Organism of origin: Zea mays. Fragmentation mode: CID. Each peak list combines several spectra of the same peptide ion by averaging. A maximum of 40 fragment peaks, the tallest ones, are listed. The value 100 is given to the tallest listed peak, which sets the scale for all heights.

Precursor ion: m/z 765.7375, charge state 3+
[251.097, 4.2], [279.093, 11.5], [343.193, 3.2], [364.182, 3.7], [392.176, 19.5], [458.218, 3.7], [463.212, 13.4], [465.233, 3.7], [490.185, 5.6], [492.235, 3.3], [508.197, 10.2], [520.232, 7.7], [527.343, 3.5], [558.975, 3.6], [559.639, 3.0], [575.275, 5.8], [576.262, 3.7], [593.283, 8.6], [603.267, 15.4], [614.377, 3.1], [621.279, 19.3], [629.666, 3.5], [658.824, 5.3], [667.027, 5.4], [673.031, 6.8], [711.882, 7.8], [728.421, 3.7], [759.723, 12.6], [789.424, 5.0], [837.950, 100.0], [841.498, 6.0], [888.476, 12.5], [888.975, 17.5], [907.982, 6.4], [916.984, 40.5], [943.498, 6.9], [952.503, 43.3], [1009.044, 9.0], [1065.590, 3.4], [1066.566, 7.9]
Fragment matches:
527.343  y5
614.377  y6 +S
728.421  y7 +N
841.498  y8 +I
1065.590  y10 +SH
789.424  y16++
837.950  y17++ +P
888.476  y18++ +T
916.984  y19++ +G
952.503  y20++ +A
1009.044  y21++ +I
673.031  y21+++
279.093  b2 +YD
392.176  b3 +I
463.212  b4 +A
520.232  b5 +G
621.279  b6 +T
907.982  y19-H2O++
943.498  y20-H2O++
603.267  b6-H2O
251.097  a2
364.182  a3
492.235  a5
593.283  a6
759.723  precursor-H2O+++
343.193  int IAGT
888.975  y18++ isotope
Interpretation: YDIAGTPGVAADVSHINSPALVK (confident)
Modifications: none
Elemental formula: C102H163N27O33
Theoretical neutral mass: 2294.1907 Da
Cleavages seen: 11 of 22